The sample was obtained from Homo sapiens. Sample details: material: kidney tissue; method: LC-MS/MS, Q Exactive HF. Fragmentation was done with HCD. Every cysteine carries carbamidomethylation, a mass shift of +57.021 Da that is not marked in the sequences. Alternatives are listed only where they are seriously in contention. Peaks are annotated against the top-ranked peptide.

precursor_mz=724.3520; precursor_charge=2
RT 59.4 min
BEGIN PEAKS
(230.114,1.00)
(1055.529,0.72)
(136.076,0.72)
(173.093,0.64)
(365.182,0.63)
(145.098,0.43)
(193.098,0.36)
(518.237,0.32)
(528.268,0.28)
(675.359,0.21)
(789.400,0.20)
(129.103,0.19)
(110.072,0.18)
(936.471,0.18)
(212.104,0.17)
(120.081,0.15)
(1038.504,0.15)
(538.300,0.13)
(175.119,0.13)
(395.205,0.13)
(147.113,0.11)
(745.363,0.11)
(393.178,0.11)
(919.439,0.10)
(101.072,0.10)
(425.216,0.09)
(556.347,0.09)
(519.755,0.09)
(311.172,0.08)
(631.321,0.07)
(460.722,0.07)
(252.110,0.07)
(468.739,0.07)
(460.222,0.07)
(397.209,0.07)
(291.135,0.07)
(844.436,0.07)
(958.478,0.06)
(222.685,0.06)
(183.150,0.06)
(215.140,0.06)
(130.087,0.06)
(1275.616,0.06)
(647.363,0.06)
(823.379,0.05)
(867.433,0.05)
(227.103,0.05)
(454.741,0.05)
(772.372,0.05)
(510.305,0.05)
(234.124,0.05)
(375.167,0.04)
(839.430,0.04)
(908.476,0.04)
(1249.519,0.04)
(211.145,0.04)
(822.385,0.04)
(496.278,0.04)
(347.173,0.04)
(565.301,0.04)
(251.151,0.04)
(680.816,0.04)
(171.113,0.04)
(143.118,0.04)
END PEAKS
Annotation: 518.24 = y4, 631.32 = y5, 745.36 = y6, 844.44 = y7, 958.48 = y8, 1055.53 = y9, 528.27 = y9++, 1275.62 = y11, 173.09 = b2, 230.11 = b3, 393.18 = b4, 1038.50 = y9-NH3, 519.76 = y9-NH3++, 212.10 = b3-H2O, 375.17 = b4-H2O, 145.10 = a2, 365.18 = a4, 251.15 = int(IH), 252.11 = int(HN), 311.17 = int(PNV), 425.22 = int(PNVN), 538.30 = int(PNVNI), 675.36 = int(PNVNIH), 110.07 = immonium H, 120.08 = immonium F, 136.08 = immonium Y
Match: TAGYPNVNIHNFT
Chance of being right: 0.99
Also possible: none
PTMs: none | Bond coverage: 8 of 12 | Protein: Spectrin beta chain, non-erythrocytic 1 (SPTBN1, Q01082) | Organism: Homo sapiens | Observed mass: 1446.689 Da